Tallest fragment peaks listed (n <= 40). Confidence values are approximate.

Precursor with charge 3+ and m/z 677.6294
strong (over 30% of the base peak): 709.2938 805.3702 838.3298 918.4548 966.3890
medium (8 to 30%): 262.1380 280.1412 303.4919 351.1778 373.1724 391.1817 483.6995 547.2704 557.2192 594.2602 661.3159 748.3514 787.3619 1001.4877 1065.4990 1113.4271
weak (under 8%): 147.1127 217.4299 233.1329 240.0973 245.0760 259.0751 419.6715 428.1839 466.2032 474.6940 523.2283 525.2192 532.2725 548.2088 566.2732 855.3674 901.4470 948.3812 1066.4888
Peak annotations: {"147.1127": "y1 +K", "262.1380": "y2 +D", "391.1817": "y3 +E", "547.2704": "y5 +GV", "661.3159": "y6 +N", "748.3514": "y7 +S", "805.3702": "y8 +G", "918.4548": "y9 +L", "1065.4990": "y10 +M[Oxidation]", "280.1412": "b3 +AAH", "351.1778": "b4 +A", "466.2032": "b5 +D", "523.2283": "b6 +G", "594.2602": "b7 +A", "709.2938": "b8 +D", "838.3298": "b9 +E", "419.6715": "b9++", "966.3890": "b10 +Q", "483.6995": "b10++", "1113.4271": "b11 +M[Oxidation]", "557.2192": "b11++", "373.1724": "y3-H2O", "787.3619": "y8-H2O", "1001.4877": "y10-CH4SO", "948.3812": "b10-H2O", "474.6940": "b10-H2O++", "548.2088": "b11-H2O++", "245.0760": "internal DE"}
Top hit: AAHADGADEQM[Oxidation]LGSNGVEDK, 0.99
Modifications: oxidation on M11 | Molecular formula: C80H127N25O35S | Monoisotopic mass: 2029.8647 Da | Share of listed intensity explained: 87% | Neutral mass: 2029.866 Da | Stretches of unproven order: A1-H3, G16-V17

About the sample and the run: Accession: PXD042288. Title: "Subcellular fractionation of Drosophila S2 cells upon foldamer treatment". The sample comes from Drosophila melanogaster. Enzyme used for proteolysis: trypsin. Tandem mass spectra were obtained on Q Exactive HF by means of HCD fragmentation.